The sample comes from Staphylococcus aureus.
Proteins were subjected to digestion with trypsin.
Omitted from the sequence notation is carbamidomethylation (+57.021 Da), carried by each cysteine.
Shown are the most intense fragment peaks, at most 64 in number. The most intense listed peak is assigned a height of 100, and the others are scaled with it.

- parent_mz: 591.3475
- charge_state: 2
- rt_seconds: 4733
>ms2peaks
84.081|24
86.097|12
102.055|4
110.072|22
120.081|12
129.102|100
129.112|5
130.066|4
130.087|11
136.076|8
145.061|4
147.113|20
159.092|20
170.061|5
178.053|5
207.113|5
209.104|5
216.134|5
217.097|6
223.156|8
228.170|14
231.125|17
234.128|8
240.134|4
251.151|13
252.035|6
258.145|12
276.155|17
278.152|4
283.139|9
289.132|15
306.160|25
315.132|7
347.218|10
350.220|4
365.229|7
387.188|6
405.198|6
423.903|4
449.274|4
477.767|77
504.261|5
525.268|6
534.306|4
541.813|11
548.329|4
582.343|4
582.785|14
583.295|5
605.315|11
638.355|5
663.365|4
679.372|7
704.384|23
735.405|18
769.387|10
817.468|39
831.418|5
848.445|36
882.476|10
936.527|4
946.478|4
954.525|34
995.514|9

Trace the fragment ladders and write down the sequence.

Charge 2+ and m/z 591.3475 put the neutral mass of the precursor at 1180.680 Da.

y ladder from the C-terminus, baseline water + proton = 19.018:
y1 147.113: +128.095 = K
y2 276.155: +129.042 = E
y3 405.198: +129.043 = E
y4 504.261: +99.063 = V
y5 605.315: +101.054 = T
y6 704.384: +99.069 = V
y7 817.468: +113.084 = L/I
y8 954.525: +137.057 = H
From the end of the y ladder to the whole peptide (MH+): 227.16 = a gap that may be K + V (this step gives no order)

b series read N-terminus first; origin at a proton (1.007):
b2 228.170: +227.163 = a gap that may be K + V (this step gives no order)
b3 365.229: +137.059 = H

Combined: [227.163]HLVTVEEK. These steps give only the mass of each gap. Read L as L or I.

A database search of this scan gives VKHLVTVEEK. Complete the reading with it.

227.163 = VK (calculated 227.163)
Total: 1180.682 Da calculated, 1180.680 Da from the precursor.

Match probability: 99%
Peak labels:
- 129.102: y1-H2O
- 477.767: y8²⁺
- 817.468: y7
- 954.525: y8
- 84.081: imm K-NH3
- 704.384: y6
- 110.072: imm H
- 147.113: y1
- 276.155: y2
- 228.170: b2
- 251.151: int HL
- 258.145: y2-H2O
- 86.097: imm L/I
- 605.315: y5
- 541.813: y9²⁺
- 130.087: y1-NH3
- 347.218: b3-H2O
- 223.156: int HL-CO
- 365.229: b3
- 405.198: y3
- 387.188: y3-H2O
- 504.261: y4
- 582.343: prec-H2O²⁺
- 350.220: int HLV
- 102.055: imm E